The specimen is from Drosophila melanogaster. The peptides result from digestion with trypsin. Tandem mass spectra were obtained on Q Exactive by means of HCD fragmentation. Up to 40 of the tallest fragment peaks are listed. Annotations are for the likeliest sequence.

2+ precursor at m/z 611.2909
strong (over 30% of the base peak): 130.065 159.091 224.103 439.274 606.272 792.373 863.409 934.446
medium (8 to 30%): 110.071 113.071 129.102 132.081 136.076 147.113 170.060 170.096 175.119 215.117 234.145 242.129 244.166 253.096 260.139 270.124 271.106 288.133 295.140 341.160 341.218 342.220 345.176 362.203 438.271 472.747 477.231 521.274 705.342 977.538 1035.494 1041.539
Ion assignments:
* 129.102 = y_1-H2O
* 147.113 = y_1
* 159.091 = imm W
* 234.145 = y_2
* 260.139 = a_2
* 270.124 = b_2-H2O
* 288.133 = b_2
* 341.160 = b_3-H2O
* 345.176 = y_3-NH3
* 362.203 = y_3
* 477.231 = y_4
* 606.272 = y_5
* 705.342 = y_6
* 792.373 = y_7
* 863.409 = y_8
* 934.446 = y_9
* 1035.494 = y_10
Best hit: WTAASVEDQSK
Assignment confidence: 99%
Monoisotopic mass: 1220.5673 Da
Cleavages seen: 10 of 10
Measured neutral mass: 1220.567 Da
Residues whose order the peaks leave open: none